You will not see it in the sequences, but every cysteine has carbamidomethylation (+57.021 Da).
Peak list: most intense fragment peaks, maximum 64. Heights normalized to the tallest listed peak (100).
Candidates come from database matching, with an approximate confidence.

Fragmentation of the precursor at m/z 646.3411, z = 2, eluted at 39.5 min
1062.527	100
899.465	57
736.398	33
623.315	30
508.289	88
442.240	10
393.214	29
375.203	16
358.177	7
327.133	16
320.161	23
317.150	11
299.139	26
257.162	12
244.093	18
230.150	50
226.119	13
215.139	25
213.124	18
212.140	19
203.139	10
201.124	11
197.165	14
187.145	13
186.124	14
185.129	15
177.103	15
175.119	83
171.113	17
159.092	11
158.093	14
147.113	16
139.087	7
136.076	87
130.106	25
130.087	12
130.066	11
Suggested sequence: TKYYLDFSVR, probability 0.99
Modifications: none
Formula: C61H90N14O17
Monoisotopic mass: 1290.6608 Da
Cleavages seen: 6 of 9
Species: Equus caballus
Neutral mass: 1290.668 Da
Order taken from the database: T1-K2, F7-V9
Fragment assignments:
1062.527	100 = y8
899.465	57 = y7
736.398	33 = y6
623.315	30 = y5
508.289	88 = y4
442.240	10 = ?
393.214	29 = b3
375.203	16 = b3-H2O
358.177	7 = ?
327.133	16 = internal YY
320.161	23 = ?
317.150	11 = ?
299.139	26 = internal YY-CO
257.162	12 = y2-NH3
244.093	18 = ?
230.150	50 = b2
226.119	13 = ?
215.139	25 = ?
213.124	18 = b2-NH3
212.140	19 = b2-H2O
203.139	10 = ?
201.124	11 = ?
197.165	14 = ?
187.145	13 = ?
186.124	14 = ?
185.129	15 = ?
177.103	15 = ?
175.119	83 = y1
171.113	17 = ?
159.092	11 = ?
158.093	14 = y1-NH3
147.113	16 = ?
139.087	7 = ?
136.076	87 = imm Y
130.106	25 = ?
130.087	12 = ?
130.066	11 = ?

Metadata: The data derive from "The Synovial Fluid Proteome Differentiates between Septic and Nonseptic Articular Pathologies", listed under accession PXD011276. The sample material stems from Equus caballus. Sample conditions: material: synovial fluid; health: healthy; collection: post mortem, abattoir; extract: ProteoMiner low-abundance protein enrichment, on-bead tryptic digest. The proteins underwent trypsin digestion. The data come from Q Exactive.